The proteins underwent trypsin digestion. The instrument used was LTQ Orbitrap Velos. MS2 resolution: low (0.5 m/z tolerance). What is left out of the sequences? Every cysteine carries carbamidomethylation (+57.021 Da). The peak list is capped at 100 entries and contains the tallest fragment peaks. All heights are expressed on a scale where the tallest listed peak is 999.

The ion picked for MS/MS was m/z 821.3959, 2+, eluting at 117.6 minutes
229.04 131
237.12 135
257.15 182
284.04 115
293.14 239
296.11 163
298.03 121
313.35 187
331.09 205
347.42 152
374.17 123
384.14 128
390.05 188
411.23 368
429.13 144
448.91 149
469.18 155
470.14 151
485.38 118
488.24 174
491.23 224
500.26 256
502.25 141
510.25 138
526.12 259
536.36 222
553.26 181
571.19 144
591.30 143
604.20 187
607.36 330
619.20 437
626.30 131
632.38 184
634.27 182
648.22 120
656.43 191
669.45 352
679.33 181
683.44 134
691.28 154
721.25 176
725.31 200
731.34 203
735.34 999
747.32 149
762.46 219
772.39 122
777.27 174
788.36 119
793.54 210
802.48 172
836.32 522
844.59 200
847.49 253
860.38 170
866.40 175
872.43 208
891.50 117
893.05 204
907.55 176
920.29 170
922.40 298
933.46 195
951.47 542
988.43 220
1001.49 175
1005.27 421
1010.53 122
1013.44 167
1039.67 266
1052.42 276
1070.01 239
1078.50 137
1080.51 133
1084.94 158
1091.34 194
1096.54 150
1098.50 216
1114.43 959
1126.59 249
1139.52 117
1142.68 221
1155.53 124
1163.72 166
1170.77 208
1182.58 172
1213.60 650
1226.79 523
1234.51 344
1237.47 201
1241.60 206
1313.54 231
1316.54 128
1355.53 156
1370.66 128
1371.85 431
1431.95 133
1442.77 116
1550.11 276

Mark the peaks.
y4+ (390.05), y5+ +T (491.23), y7+ +PF (735.34), y8+ +T (836.32), y9+ +D (951.47), y10+ +Y (1114.43), y11+ +V (1213.60), y11++ (607.36), b4+ (429.13), b6+ +VY (691.28), y9-H2O+ (933.46), b4-H2O+ (411.23), b5-H2O+ (510.25), b7-H2O+ (788.36), b11-H2O+ (1234.51), a5+ (500.26)

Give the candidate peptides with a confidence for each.
#1 EAEVVYDTPFTGGTR [0.99]

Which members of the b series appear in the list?
b4 and b6.

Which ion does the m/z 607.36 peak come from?
m/z 607.36 represents y11++, namely the last 11 residues (VYDTPFTGGTR), charge 2+.

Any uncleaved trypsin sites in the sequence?
Zero missed sites.

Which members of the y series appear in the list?
y4, y5, y7, y8, y9, y10 and y11.